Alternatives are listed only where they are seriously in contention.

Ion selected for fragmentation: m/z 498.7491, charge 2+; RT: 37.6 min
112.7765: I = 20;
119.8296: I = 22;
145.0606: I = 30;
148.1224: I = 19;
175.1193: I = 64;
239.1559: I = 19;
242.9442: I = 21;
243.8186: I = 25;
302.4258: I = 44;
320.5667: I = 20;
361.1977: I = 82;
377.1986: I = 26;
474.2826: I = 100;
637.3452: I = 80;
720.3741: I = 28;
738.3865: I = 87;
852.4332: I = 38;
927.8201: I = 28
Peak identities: 145.06 = b2, 175.12 = y1, 361.20 = y2, 474.28 = y3, 637.35 = y4, 720.37 = y5-18, 738.39 = y5, 852.43 = y6
Call: SGNTYLWR [near certain]
PTMs: none; Molecular formula: C45H65N13O13; Calculated mass: 995.4825 Da; Precursor mass error: +1.2 ppm; Explained intensity: 68%; Bond coverage: 6 of 7; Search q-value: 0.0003; From protein: Ceruloplasmin (CP, P00450); Organism: Homo sapiens; Precursor neutral mass: 995.484 Da; Stretches of unproven order: S1-G2

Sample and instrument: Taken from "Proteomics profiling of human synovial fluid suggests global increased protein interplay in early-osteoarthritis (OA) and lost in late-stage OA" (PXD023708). Taxonomy: Homo sapiens. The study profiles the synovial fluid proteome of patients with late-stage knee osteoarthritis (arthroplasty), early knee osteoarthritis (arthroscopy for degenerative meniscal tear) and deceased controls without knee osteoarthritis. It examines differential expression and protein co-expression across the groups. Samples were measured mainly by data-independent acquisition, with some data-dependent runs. Experimental condition: material: synovial fluid. The peptides result from digestion with trypsin. Spectra from Q Exactive HF-X, fragmentation method HCD.